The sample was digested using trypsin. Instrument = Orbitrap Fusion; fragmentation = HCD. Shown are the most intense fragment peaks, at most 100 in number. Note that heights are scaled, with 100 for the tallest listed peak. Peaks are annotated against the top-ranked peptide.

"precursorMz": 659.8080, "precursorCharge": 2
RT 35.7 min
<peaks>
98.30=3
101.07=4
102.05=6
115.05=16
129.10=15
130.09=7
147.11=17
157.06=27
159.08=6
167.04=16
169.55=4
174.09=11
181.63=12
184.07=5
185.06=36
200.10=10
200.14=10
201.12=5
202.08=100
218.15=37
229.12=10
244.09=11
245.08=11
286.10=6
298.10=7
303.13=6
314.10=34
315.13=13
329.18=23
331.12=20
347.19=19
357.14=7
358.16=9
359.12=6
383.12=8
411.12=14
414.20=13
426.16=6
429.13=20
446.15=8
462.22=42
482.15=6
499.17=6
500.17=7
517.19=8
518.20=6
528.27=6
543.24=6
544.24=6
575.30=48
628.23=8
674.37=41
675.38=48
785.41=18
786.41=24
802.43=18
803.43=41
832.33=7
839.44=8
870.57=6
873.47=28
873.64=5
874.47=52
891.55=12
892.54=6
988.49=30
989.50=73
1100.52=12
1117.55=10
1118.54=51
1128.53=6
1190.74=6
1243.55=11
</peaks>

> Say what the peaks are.
147.11: y1
218.15: y2
347.19: y3
462.22: y4
575.30: y5
674.37: y6
802.43: y7
873.47: y8
988.49: y9
202.08: b2
331.12: b3
446.15: b4
517.19: b5
129.10: y1-18
130.09: y1-17
200.14: y2-18
201.12: y2-17
329.18: y3-18
785.41: y7-17
184.07: b2-18
185.06: b2-17
314.10: b3-17
429.13: b4-17
499.17: b5-18
174.09: a2
303.13: a3
200.10: AQ internal
229.12: LD internal
244.09: NE internal
245.08: ED internal
315.13: DAQ internal
358.16: LDE internal
359.12: NED internal
414.20: DAQV internal
101.07: imm Q
102.05: imm E

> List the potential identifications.
* SNEDAQVLDEAK (confidence 99%)

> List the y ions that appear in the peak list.
y1, y2, y3, y4, y5, y6, y7, y8 and y9.

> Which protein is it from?
Eukaryotic translation initiation factor 3 subunit M (F14P3.15, Q8W4A0), residues 209 to 220; the same sequence is also encoded elsewhere (other genes: 2).

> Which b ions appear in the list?
b2, b3, b4 and b5.